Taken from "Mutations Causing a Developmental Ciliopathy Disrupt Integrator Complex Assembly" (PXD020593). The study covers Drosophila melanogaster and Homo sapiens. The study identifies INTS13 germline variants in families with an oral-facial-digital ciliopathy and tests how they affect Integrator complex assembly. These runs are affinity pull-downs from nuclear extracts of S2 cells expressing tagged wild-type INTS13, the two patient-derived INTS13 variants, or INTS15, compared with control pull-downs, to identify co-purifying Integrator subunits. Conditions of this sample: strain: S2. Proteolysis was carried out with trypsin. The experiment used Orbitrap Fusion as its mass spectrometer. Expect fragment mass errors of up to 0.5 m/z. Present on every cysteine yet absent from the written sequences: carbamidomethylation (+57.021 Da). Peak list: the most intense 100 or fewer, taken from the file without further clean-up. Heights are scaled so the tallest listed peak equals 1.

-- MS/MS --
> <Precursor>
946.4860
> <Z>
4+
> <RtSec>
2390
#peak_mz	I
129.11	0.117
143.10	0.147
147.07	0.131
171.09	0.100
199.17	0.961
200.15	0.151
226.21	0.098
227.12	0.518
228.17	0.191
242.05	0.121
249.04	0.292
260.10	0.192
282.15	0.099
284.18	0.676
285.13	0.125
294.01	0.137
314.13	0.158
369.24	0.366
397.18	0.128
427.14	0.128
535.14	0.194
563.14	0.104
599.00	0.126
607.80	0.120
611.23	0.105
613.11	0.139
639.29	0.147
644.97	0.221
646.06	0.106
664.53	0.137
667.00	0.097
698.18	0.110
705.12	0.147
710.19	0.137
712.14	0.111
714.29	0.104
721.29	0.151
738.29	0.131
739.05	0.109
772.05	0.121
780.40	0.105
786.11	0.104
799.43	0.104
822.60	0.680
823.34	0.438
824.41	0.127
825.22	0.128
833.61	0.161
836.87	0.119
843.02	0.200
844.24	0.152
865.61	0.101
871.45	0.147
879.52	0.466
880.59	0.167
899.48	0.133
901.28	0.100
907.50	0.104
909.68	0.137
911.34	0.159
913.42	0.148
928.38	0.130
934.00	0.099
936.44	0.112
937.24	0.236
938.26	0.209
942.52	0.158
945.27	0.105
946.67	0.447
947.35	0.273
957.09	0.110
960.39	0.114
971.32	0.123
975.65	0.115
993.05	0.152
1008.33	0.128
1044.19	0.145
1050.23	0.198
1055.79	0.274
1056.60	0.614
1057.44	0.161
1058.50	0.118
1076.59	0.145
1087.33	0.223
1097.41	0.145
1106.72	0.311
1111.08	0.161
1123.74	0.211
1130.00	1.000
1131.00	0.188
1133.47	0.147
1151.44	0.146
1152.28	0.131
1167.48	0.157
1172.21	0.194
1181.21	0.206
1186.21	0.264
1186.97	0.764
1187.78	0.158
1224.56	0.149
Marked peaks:
- 147.07: y1 +K
- 260.10: y2 +I
- 535.14: y4 +CD
- 721.29: y6 +SV
- 822.60: y7 +T
- 937.24: y8 +D
- 1151.44: y10 +TI
- 957.09: y17++
- 1172.21: y21++
- 227.12: b2 +LL
- 284.18: b3 +G
- 397.18: b4 +I
- 836.87: b16++
- 1133.47: y10-H2O
- 199.17: a2
- 369.24: a4
- 1050.23: b20++ or y9
- 1106.72: y20++ or b21++
- 1152.28: y10 M+1
Candidate peptides:
  LLGIGAEFAHQTMAMTPTDILVALHTIDTSVCDIK (prob. 99%)
Modifications: only the fixed ones; Error: +1.5 ppm; Protein match: Symplekin (Sym, Q8MSU4)